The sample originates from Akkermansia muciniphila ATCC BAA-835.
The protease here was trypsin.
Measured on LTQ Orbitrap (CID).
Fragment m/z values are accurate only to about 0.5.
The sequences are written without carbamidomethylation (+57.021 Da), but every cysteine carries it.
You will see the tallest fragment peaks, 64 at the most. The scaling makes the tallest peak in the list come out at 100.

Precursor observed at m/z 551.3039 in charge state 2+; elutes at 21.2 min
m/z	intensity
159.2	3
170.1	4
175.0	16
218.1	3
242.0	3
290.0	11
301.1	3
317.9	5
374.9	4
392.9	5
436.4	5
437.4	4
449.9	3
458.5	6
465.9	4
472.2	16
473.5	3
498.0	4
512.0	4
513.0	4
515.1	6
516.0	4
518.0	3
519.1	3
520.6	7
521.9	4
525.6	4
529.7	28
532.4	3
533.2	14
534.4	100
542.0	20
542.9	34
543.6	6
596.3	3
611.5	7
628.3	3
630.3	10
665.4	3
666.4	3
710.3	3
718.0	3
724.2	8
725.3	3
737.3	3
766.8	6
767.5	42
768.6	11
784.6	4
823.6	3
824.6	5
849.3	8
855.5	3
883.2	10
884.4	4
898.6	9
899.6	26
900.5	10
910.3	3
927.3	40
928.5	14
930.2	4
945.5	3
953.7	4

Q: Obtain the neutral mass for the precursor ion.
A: From (m/z − 1.00728) × 2 we get 1100.593 Da.

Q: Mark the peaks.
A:
y1 +R 175.0
y4 +PTV 472.2
y5 +R 628.3
b5 630.3
b8 +PTV 927.3
y8-NH3 898.6
a2 290.0

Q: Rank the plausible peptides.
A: WMGVRPTVR, secure

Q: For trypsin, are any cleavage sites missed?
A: Zero missed sites.

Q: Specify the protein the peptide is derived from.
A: Large ribosomal subunit protein uL2 (rplB, B2UMT7), residues 213 to 221.

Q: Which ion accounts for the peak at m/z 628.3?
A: m/z 628.3 is assigned as y5, that is, the last 5 residues (RPTVR), charge 1+.

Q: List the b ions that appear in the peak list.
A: b5 and b8.